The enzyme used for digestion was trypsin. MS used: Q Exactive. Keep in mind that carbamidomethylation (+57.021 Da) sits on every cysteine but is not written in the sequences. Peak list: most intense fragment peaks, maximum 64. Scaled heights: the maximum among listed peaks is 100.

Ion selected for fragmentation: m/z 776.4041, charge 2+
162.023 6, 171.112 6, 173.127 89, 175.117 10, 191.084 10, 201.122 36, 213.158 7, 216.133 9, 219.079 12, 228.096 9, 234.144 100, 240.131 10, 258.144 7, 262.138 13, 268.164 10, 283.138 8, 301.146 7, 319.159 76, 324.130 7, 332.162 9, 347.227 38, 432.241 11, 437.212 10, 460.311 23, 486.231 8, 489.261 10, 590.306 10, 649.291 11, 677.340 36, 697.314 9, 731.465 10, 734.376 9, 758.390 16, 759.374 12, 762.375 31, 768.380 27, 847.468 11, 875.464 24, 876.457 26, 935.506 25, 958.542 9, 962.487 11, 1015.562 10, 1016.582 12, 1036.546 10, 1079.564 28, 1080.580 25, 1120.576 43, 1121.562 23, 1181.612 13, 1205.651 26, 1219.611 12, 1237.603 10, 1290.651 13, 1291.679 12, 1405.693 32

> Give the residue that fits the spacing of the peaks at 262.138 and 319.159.
Gap 57.021: glycine (G), residue mass 57.021.

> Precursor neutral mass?
Neutral mass: 1550.794 Da; formula: (m/z − 1.00728) × 2.

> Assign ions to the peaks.
262.138 y2 +DK; 319.159 y3 +G; 432.241 y4 +I; 489.261 y5 +G; 590.306 y6 +T; 677.340 y7 +S; 486.231 b4; 649.291 b5 +Y; 762.375 b6 +L; 875.464 b7 +I; 962.487 b8 +S; 1120.576 b10 +TG; 1290.651 b12 +IG; 1405.693 b13 +D; 301.146 y3-H2O; 734.376 a6

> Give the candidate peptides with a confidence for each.
RAEEYLISTGIGDK
Confidence: 99%

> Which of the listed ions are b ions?
b4, b5, b6, b7, b8, b10, b12 and b13.